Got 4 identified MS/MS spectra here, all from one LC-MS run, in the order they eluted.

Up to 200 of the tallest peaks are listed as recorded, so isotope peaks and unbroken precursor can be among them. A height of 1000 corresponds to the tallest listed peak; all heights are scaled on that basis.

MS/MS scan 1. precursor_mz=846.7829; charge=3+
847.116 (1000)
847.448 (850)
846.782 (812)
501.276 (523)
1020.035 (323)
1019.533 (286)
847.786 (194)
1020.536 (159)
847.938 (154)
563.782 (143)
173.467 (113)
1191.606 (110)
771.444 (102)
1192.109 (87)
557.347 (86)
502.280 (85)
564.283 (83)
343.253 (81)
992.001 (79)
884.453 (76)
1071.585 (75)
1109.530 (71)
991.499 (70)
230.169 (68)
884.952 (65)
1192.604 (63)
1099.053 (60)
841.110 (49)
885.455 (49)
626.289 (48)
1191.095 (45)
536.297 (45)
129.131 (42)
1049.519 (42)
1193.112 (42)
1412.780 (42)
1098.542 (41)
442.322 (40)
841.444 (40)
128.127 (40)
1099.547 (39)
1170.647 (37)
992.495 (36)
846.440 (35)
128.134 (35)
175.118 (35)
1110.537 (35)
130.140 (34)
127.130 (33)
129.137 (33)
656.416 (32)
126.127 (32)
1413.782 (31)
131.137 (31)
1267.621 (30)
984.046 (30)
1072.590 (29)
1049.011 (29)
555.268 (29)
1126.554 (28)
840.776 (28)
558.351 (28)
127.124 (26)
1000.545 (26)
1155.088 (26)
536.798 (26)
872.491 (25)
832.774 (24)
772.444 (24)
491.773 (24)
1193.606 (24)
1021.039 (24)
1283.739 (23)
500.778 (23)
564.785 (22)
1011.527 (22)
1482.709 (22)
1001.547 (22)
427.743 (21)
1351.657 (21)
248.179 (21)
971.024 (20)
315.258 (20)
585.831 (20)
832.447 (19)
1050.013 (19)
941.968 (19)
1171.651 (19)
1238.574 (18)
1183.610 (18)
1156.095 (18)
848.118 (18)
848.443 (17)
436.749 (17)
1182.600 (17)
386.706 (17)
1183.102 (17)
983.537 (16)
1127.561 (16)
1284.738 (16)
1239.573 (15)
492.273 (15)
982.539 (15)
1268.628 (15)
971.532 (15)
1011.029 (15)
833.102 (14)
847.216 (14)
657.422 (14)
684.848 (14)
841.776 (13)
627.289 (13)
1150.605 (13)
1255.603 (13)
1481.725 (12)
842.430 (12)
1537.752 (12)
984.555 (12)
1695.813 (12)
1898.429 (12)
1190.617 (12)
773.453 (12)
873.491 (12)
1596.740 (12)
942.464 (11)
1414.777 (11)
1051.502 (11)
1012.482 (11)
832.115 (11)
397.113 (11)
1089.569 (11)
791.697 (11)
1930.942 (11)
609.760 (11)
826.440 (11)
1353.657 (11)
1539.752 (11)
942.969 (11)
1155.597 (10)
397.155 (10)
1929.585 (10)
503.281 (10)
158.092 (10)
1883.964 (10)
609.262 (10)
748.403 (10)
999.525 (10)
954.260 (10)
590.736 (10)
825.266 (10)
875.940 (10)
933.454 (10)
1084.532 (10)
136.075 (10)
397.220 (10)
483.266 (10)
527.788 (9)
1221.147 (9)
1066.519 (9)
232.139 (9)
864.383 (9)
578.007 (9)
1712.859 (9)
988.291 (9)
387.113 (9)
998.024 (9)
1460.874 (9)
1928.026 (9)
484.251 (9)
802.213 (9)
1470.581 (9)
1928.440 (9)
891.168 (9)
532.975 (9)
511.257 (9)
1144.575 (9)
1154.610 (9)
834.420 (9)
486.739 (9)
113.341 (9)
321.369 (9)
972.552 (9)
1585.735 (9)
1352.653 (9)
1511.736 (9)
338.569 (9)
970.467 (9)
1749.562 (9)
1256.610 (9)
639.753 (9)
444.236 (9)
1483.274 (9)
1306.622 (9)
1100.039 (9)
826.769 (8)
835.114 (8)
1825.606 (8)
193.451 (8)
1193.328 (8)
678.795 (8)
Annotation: {"847.12": "parent^3+ iso1", "847.45": "parent^3+ iso2", "846.78": "parent^3+", "501.28": "y(5)", "1020.04": "b(17)^2+ iso1", "1019.53": "b(17)^2+", "847.79": "parent^3+ iso3", "1020.54": "b(17)^2+ iso2", "563.78": "y(11)^2+", "771.44": "b(5)", "557.35": "b(3)", "502.28": "y(5) iso1", "564.28": "y(11)^2+ iso1", "343.25": "b(1)", "992.00": "y(19)^2+ iso1", "884.45": "y(17)^2+", "1071.59": "b(8)", "1109.53": "y(11)-NH3", "991.50": "y(19)^2+", "230.17": "tag ion", "884.95": "y(17)^2+ iso1", "841.11": "parent-NH3^3+", "885.46": "y(17)^2+ iso2", "626.29": "internal-PGAERD", "129.13": "tag reporter", "1049.52": "y(20)^2+ iso1", "1412.78": "b(11)", "1098.54": "y(21)^2+", "442.32": "b(2)", "841.44": "parent-NH3^3+ iso1", "128.13": "tag reporter", "1170.65": "b(9)", "992.50": "y(19)^2+ iso2", "128.13": "tag reporter", "175.12": "y(1)", "1110.54": "y(11)-NH3 iso1", "130.14": "tag reporter", "127.13": "tag reporter", "129.14": "tag reporter", "656.42": "b(4)", "126.13": "tag reporter", "1413.78": "b(11) iso1", "131.14": "tag reporter", "1072.59": "b(8) iso1", "1049.01": "y(20)^2+", "555.27": "y(11)-NH3^2+", "1126.55": "y(11)", "840.78": "parent-H2O^3+", "558.35": "b(3) iso1", "127.12": "tag reporter", "1000.55": "b(7)", "872.49": "b(6)", "772.44": "b(5) iso1", "1021.04": "b(17)^2+ iso3", "1283.74": "b(10)", "564.79": "y(11)^2+ iso2", "1011.53": "b(17)-NH3^2+ iso1", "1001.55": "b(7) iso1", "1351.66": "y(13)-NH3", "315.26": "a(1)", "1050.01": "y(20)^2+ iso2", "941.97": "y(18)^2+", "1171.65": "b(9) iso1", "1238.57": "y(12)-NH3", "386.71": "y(7)^2+", "983.54": "b(7)-H2O iso1", "1127.56": "y(11) iso1", "1284.74": "b(10) iso1", "1239.57": "y(12)-NH3 iso1", "982.54": "b(7)-H2O", "1011.03": "b(17)-NH3^2+", "657.42": "b(4) iso1", "684.85": "y(13)^2+", "841.78": "parent-NH3^3+ iso2", "627.29": "internal-PGAERD iso1", "1255.60": "y(12)", "773.45": "b(5) iso2", "873.49": "b(6) iso1", "942.46": "y(18)^2+ iso1", "1414.78": "b(11) iso2", "1012.48": "y(10)-NH3", "1353.66": "y(13)-NH3 iso2", "942.97": "y(18)^2+ iso2", "503.28": "y(5) iso2", "158.09": "y(1)-NH3", "875.94": "y(17)-NH3^2+", "933.45": "y(18)-NH3^2+", "483.27": "y(5)-H2O", "232.14": "y(2)", "484.25": "y(5)-NH3", "972.55": "a(7)", "1352.65": "y(13)-NH3 iso1", "1256.61": "y(12) iso1"}
Top candidate: (tmt)-LVDVDTQAVIEPGAERDPATGR
Confidence in the match: 0.99
Close rivals: nothing close
Chemical formula: C105[13C]4H181N30[15N]O38
Precursor error: -0.8 ppm
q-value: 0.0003
Organism: Chaetomium thermophilum

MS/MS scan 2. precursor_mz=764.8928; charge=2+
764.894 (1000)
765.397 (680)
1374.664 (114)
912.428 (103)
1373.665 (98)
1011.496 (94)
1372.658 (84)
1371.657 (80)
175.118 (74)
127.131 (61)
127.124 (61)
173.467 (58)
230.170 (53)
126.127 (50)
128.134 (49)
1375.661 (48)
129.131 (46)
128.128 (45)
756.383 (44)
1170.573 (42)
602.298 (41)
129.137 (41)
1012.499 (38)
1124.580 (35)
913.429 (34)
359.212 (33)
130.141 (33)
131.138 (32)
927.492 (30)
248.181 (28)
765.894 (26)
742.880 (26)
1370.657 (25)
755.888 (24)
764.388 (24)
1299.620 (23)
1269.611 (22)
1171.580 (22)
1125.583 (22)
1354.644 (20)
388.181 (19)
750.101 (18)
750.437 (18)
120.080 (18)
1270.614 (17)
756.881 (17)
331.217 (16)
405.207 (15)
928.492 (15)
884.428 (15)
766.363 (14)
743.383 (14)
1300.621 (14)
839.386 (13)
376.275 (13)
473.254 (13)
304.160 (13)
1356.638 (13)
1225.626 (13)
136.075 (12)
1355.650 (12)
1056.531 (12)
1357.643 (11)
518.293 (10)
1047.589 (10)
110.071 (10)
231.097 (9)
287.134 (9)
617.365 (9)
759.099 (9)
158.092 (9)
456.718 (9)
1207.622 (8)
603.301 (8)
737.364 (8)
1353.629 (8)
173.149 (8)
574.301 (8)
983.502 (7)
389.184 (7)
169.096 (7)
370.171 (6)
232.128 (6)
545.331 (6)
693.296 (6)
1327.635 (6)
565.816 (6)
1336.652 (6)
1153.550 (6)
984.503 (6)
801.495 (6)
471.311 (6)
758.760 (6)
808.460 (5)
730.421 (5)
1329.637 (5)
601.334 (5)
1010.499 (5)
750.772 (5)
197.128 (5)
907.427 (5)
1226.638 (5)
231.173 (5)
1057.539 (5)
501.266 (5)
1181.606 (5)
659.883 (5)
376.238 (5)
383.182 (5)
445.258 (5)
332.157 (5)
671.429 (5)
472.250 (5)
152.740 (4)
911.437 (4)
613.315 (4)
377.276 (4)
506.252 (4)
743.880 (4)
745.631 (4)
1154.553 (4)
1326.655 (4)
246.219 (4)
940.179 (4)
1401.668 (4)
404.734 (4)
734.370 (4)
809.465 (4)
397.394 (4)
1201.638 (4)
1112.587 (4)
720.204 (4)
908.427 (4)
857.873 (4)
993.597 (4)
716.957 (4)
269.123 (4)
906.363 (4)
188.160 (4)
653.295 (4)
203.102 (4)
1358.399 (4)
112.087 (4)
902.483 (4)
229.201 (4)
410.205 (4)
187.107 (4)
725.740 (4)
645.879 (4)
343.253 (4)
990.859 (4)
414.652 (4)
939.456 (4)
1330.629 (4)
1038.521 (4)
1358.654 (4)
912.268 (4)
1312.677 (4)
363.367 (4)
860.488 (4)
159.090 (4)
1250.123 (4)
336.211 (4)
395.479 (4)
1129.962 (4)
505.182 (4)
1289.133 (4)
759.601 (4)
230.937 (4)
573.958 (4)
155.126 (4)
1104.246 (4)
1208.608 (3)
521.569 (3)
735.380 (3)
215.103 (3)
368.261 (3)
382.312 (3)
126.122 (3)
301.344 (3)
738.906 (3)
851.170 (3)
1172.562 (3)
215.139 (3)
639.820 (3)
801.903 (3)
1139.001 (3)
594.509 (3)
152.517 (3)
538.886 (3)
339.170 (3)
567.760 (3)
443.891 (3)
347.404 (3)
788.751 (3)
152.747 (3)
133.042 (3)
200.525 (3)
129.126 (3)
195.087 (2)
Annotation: {"764.89": "parent^2+", "765.40": "parent^2+ iso1", "912.43": "b(5)", "1011.50": "b(6)", "175.12": "y(1)", "127.13": "tag reporter", "127.12": "tag reporter", "230.17": "tag ion", "126.13": "tag reporter", "128.13": "tag reporter", "129.13": "tag reporter", "128.13": "tag reporter", "756.38": "parent-NH3^2+", "1170.57": "y(9)", "602.30": "b(3)", "129.14": "tag reporter", "1012.50": "b(6) iso1", "1124.58": "b(7)", "913.43": "b(5) iso1", "359.21": "b(1)", "130.14": "tag reporter", "131.14": "tag reporter", "927.49": "y(7)", "765.89": "parent^2+ iso2", "755.89": "parent-H2O^2+", "1171.58": "y(9) iso1", "1125.58": "b(7) iso1", "388.18": "y(3)-NH3", "120.08": "immonium F", "756.88": "parent-NH3^2+ iso1", "331.22": "a(1)", "405.21": "y(3)", "928.49": "y(7) iso1", "884.43": "a(5)", "473.25": "b(2)", "304.16": "y(2)", "1225.63": "b(8)", "136.08": "immonium Y", "1056.53": "y(8)", "518.29": "y(4)", "231.10": "internal-TE", "287.13": "y(2)-NH3", "617.37": "y(5)", "158.09": "y(1)-NH3", "1207.62": "b(8)-H2O", "603.30": "b(3) iso1", "574.30": "a(3)", "983.50": "a(6)", "389.18": "y(3)-NH3 iso1", "1336.65": "b(9)-H2O", "1153.55": "y(9)-NH3", "984.50": "a(6) iso1", "197.13": "internal-IT-H2O", "1226.64": "b(8) iso1", "231.17": "tag ion iso1", "1057.54": "y(8) iso1", "501.27": "y(4)-NH3", "445.26": "a(2)", "1154.55": "y(9)-NH3 iso1", "203.10": "internal-TE-CO", "112.09": "immonium R-NH3", "410.21": "internal-YFV", "1038.52": "y(8)-H2O", "1208.61": "b(8)-NH3", "126.12": "tag reporter", "215.14": "internal-IT", "129.13": "tag reporter"}
Top candidate: (tmt)-ENEYFVITER
Confidence in the match: 0.99
Close rivals: nothing close
Chemical formula: C66[13C]4H106N15[15N]O22
Precursor error: -4.0 ppm
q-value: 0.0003
Organism: Chaetomium thermophilum

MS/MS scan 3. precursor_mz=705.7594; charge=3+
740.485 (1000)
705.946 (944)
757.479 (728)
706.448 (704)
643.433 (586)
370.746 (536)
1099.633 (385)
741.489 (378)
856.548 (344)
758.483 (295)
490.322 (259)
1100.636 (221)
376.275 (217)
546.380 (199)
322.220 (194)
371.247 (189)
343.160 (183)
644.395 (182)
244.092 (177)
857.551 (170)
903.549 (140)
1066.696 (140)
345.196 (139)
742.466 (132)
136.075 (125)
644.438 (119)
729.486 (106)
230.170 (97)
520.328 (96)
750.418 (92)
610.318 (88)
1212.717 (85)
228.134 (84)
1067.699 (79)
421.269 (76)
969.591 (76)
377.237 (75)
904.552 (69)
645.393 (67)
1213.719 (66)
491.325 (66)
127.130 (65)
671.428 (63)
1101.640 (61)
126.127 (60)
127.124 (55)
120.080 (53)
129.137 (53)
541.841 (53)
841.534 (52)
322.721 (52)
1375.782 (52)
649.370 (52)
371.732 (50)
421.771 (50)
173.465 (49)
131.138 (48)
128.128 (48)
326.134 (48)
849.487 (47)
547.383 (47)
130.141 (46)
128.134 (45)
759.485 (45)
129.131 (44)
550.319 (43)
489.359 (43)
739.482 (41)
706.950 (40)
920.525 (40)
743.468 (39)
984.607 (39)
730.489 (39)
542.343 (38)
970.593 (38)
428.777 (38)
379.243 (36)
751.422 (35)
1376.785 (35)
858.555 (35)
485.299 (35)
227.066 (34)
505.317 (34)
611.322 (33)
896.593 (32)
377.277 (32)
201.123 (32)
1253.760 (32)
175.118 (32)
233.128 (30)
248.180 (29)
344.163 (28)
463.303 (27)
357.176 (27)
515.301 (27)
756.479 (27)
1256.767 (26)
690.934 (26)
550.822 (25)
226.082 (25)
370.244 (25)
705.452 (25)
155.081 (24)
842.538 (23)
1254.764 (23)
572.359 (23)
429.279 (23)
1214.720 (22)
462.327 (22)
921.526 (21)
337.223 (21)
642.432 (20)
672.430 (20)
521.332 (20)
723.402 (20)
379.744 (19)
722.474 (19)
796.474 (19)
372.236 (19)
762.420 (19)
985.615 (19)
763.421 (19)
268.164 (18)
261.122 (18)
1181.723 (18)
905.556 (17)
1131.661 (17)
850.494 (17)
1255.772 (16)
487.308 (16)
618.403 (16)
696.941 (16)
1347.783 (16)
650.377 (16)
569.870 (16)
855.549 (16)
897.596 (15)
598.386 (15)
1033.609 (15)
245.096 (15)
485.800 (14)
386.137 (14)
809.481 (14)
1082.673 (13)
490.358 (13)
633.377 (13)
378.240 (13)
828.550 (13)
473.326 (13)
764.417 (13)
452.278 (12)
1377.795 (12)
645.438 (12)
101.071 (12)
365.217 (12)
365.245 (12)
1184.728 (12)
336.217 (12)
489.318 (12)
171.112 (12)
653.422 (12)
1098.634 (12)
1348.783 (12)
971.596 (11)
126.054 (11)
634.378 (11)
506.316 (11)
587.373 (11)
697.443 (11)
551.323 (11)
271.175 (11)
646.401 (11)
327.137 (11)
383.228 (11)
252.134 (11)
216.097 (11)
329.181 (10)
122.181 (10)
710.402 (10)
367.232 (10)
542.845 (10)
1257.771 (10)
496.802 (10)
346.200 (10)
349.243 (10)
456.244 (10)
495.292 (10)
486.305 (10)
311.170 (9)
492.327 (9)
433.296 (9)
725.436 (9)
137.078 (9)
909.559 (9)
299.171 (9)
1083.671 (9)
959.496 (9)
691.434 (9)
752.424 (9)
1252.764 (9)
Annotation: {"740.49": "y(5)", "757.48": "b(5)", "643.43": "y(4)", "370.75": "y(5)^2+", "1099.63": "b(8)", "741.49": "y(5) iso1", "856.55": "b(6)", "758.48": "b(5) iso1", "490.32": "b(2)", "1100.64": "b(8) iso1", "376.28": "y(1)", "546.38": "y(3)", "322.22": "y(4)^2+", "371.25": "y(5)^2+ iso1", "343.16": "internal-VQD", "644.40": "b(4)", "244.09": "internal-QD", "857.55": "b(6) iso1", "903.55": "y(6)", "136.08": "immonium Y", "644.44": "y(4) iso1", "729.49": "a(5)", "230.17": "tag ion", "610.32": "internal-PGIVQD", "1212.72": "b(9)", "228.13": "internal-VQ", "377.24": "b(1)", "904.55": "y(6) iso1", "645.39": "b(4) iso1", "1213.72": "b(9) iso1", "491.33": "b(2) iso1", "127.13": "tag reporter", "1101.64": "b(8) iso2", "126.13": "tag reporter", "127.12": "tag reporter", "120.08": "immonium F", "129.14": "tag reporter", "322.72": "y(4)^2+ iso1", "1375.78": "b(10)", "131.14": "tag reporter", "128.13": "tag reporter", "547.38": "y(3) iso1", "130.14": "tag reporter", "128.13": "tag reporter", "759.49": "b(5) iso2", "129.13": "tag reporter", "489.36": "y(2)", "984.61": "b(7)", "730.49": "a(5) iso1", "1376.79": "b(10) iso1", "858.56": "b(6) iso2", "611.32": "internal-PGIVQD iso1", "377.28": "y(1) iso1", "233.13": "internal-YP-CO", "344.16": "internal-VQD iso1", "357.18": "internal-QDI", "155.08": "internal-PG", "1214.72": "b(9) iso2", "462.33": "a(2)", "985.62": "b(7) iso1", "268.16": "internal-LPG", "261.12": "internal-YP", "905.56": "y(6) iso2", "1131.66": "y(8)", "1347.78": "a(10)", "245.10": "internal-QD iso1", "490.36": "y(2) iso1", "378.24": "b(1) iso1", "828.55": "a(6)", "452.28": "y(6)^2+", "1377.80": "b(10) iso2", "645.44": "y(4) iso2", "101.07": "immonium Q", "365.22": "internal-PPGI", "1184.73": "a(9)", "171.11": "internal-GI", "1348.78": "a(10) iso1", "587.37": "b(3)", "646.40": "b(4) iso2", "252.13": "internal-PPG", "216.10": "internal-QD-CO", "367.23": "internal-PGIV", "349.24": "a(1)", "456.24": "internal-IVQD", "495.29": "internal-PGIVQ", "492.33": "b(2) iso2", "137.08": "immonium Y iso1"}
Top candidate: (tmt)-FLPGIVQDIYPPGIK(tmt)
Confidence in the match: 0.99
Close rivals: nothing close
Chemical formula: C97[13C]8H165N19[15N]2O24
Precursor error: +0.9 ppm
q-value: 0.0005
Organism: Chaetomium thermophilum

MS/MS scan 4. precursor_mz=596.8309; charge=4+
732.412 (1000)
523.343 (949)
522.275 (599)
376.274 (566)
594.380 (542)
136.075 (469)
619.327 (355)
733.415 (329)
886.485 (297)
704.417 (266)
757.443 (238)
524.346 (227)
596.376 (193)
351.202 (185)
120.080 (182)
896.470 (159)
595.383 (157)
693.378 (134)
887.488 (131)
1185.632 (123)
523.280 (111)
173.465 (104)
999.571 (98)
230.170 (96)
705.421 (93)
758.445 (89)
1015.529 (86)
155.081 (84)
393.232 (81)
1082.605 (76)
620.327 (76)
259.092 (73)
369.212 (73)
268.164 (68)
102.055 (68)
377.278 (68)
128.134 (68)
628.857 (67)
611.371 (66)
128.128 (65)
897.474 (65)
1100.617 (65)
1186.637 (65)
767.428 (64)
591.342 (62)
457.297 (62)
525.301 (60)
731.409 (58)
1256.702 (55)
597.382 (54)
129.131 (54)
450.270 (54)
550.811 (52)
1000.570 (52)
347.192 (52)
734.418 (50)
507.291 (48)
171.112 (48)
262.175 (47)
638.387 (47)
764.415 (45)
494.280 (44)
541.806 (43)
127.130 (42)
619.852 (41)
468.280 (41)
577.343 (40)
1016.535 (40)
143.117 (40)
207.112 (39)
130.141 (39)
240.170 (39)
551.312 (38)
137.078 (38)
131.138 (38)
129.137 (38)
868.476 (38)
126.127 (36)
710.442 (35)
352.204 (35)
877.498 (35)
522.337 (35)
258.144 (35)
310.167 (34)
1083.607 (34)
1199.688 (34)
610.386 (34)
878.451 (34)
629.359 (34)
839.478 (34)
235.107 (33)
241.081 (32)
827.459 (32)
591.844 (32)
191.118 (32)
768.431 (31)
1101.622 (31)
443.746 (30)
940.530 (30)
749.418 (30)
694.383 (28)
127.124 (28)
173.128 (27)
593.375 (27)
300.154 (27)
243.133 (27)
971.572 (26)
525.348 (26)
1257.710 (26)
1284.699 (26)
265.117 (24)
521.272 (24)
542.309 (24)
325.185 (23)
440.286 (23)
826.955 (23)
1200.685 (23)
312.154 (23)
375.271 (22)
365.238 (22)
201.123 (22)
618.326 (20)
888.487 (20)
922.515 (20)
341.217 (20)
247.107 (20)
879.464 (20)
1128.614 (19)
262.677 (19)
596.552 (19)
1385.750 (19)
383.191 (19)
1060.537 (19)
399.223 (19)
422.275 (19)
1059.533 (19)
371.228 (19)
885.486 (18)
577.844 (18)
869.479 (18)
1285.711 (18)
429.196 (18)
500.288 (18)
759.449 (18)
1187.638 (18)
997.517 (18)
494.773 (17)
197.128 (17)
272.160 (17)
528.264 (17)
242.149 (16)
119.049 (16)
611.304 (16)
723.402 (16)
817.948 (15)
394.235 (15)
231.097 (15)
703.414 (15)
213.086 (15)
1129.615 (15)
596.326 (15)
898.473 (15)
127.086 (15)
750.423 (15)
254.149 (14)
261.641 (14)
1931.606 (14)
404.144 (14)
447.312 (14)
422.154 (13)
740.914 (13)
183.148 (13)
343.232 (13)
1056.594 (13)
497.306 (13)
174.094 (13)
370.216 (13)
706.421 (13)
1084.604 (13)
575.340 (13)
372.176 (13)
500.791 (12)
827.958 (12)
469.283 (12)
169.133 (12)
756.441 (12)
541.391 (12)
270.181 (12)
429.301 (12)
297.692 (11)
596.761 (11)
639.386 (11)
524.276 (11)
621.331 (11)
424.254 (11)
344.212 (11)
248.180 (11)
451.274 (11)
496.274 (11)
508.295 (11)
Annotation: {"732.41": "b(4)", "523.34": "y(2)", "522.28": "b(2)", "376.27": "y(1)", "594.38": "y(3)", "136.08": "immonium Y", "619.33": "b(3)", "733.42": "b(4) iso1", "886.49": "b(6)", "704.42": "a(4)", "757.44": "y(4)", "524.35": "y(2) iso1", "120.08": "immonium F", "595.38": "y(3) iso1", "693.38": "y(10)^2+", "887.49": "b(6) iso1", "1185.63": "y(8)", "523.28": "b(2) iso1", "999.57": "b(7)", "230.17": "tag ion", "705.42": "a(4) iso1", "758.45": "y(4) iso1", "1015.53": "y(6)", "155.08": "internal-PG", "393.23": "b(1)", "1082.61": "b(8)-H2O", "620.33": "b(3) iso1", "259.09": "internal-EE", "369.21": "internal-PGLT", "268.16": "internal-LPG", "102.06": "immonium E", "377.28": "y(1) iso1", "128.13": "tag reporter", "128.13": "tag reporter", "1100.62": "b(8)", "1186.64": "y(8) iso1", "525.30": "internal-PGLTVG", "1256.70": "b(10)", "129.13": "tag reporter", "1000.57": "b(7) iso1", "734.42": "b(4) iso2", "171.11": "internal-GL", "262.18": "y(2)^2+", "494.28": "a(2)", "127.13": "tag reporter", "468.28": "internal-PGLTV", "1016.54": "y(6) iso1", "143.12": "internal-GL-CO", "207.11": "internal-YA-CO", "130.14": "tag reporter", "137.08": "immonium Y iso1", "131.14": "tag reporter", "129.14": "tag reporter", "868.48": "b(6)-H2O", "126.13": "tag reporter", "258.14": "internal-TVG", "1083.61": "b(8)-H2O iso1", "1199.69": "b(9)", "235.11": "internal-YA", "241.08": "internal-EE-H2O", "827.46": "y(13)^2+ iso1", "1101.62": "b(8) iso1", "443.75": "y(5)^2+", "127.12": "tag reporter", "173.13": "internal-TV-CO", "300.15": "internal-GLE", "243.13": "internal-LE", "971.57": "a(7)", "525.35": "y(2) iso2", "1257.71": "b(10) iso1", "1284.70": "y(9)", "826.96": "y(13)^2+", "1200.69": "b(9) iso1", "365.24": "a(1)", "201.12": "internal-TV", "888.49": "b(6) iso2", "1128.61": "y(7)", "262.68": "y(2)^2+ iso1", "1385.75": "y(10)", "399.22": "internal-VGLE", "371.23": "internal-GLTV", "869.48": "b(6)-H2O iso1", "1285.71": "y(9) iso1", "429.20": "internal-GLEE", "759.45": "y(4) iso2", "1187.64": "y(8) iso2", "997.52": "y(6)-H2O", "272.16": "internal-GLT", "817.95": "y(13)-H2O^2+", "394.24": "b(1) iso1", "231.10": "internal-EE-CO", "1129.62": "y(7) iso1", "127.09": "internal-PG-CO", "254.15": "internal-GLT-H2O", "404.14": "internal-EEY-H2O", "422.15": "internal-EEY", "740.91": "y(11)-H2O^2+", "370.22": "internal-PGLT iso1", "706.42": "a(4) iso2", "1084.60": "b(8)-H2O iso2", "372.18": "internal-LEE", "827.96": "y(13)^2+ iso2", "469.28": "internal-PGLTV iso1", "270.18": "internal-VGL", "297.69": "y(3)^2+", "621.33": "b(3) iso2"}
Top candidate: (tmt)-YEPLPGLTVGLEEYAFK(tmt)
Confidence in the match: 0.99
Close rivals: nothing close
Chemical formula: C108[13C]8H176N20[15N]2O31
Precursor error: -5.7 ppm
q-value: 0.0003
Organism: Chaetomium thermophilum

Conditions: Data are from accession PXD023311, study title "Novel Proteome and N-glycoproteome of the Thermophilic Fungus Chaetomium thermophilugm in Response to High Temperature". Source organism: Thermochaetoides thermophila. The proteins had been digested by trypsin. For these measurements the instrument was Q Exactive Plus and fragmentation was done by HCD.